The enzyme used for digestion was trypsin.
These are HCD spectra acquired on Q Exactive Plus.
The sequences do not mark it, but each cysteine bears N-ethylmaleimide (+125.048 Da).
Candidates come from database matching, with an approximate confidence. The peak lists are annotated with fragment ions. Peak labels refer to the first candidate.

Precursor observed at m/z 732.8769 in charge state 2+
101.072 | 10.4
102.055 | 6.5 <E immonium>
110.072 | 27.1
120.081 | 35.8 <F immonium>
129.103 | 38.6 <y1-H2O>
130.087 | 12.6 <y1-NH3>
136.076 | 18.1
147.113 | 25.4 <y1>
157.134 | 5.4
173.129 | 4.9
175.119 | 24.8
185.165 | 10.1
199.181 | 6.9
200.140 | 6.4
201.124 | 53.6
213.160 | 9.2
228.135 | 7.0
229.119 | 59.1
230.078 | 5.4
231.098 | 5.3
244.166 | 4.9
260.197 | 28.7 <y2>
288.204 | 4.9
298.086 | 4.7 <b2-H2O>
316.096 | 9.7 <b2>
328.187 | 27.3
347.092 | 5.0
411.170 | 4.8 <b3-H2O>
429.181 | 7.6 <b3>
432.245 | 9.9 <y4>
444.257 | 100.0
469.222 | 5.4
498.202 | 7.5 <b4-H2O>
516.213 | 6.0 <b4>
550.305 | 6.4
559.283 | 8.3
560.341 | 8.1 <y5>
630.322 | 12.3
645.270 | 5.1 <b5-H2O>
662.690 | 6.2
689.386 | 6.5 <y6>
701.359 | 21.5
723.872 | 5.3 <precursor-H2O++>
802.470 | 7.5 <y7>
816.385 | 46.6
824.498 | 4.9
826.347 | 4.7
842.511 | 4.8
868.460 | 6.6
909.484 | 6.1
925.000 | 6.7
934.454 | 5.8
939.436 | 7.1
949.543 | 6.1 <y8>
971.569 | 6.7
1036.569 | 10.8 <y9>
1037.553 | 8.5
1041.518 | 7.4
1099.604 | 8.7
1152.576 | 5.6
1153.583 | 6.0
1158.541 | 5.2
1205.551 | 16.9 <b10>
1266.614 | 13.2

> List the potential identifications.
1. CSLSFLEKGDLK (high)